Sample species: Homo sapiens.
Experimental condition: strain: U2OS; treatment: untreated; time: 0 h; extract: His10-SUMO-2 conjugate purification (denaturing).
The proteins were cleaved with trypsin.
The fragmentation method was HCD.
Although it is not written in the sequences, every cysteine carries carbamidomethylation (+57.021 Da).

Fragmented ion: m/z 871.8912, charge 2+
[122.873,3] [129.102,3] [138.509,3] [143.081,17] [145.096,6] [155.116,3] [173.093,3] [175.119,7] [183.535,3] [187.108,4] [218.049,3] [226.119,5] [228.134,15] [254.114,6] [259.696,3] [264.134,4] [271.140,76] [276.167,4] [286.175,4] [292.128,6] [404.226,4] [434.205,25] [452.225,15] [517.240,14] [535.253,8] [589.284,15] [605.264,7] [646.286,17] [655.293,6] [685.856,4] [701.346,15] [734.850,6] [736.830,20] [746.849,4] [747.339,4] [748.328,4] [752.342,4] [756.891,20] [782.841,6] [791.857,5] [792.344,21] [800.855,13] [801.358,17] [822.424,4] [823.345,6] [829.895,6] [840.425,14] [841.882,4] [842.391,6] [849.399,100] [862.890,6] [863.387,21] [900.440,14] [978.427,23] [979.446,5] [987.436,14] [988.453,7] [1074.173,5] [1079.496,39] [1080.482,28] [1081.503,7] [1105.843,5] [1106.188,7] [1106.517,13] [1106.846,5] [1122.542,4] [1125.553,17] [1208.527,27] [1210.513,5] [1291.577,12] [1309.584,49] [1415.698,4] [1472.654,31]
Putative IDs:
1. [Carbamyl]-VQYTETEPYHNYR (secure, 99%)
Mods: carbamylation on the N-terminus | Elemental formula: C77H107N21O26 | Precursor error: -1.0 ppm | Explained intensity: 67% | From protein: Zinc finger CCCH domain-containing protein 18 (ZC3H18, Q86VM9) | Protein positions: 390-402 | Species: Homo sapiens | Order taken from the database: N11-Y12
What each peak is: b1 at 143.081; y1 at 175.119; b2-NH3 at 254.114; internal-QY-CO at 264.134; b2 at 271.140; internal-QY at 292.128; b3 at 434.205; y3 at 452.225; b4-H2O at 517.240; b4 at 535.253; y4 at 589.284; b10^2 at 646.286; y10^2 at 655.293; y11^2 at 736.830; b6-H2O at 747.339; b6-NH3 at 748.328; y5 at 752.342; y12-H2O^2 at 791.857; y12-NH3^2 at 792.344; y12^2 at 800.855; y12^2 M+1 at 801.358; y6 at 849.399; p-H2O^2 at 862.890; p-NH3^2 at 863.387; y7 at 978.427; y8 at 1079.496; y9 at 1208.527; b10 at 1291.577; y10 at 1309.584; y11 at 1472.654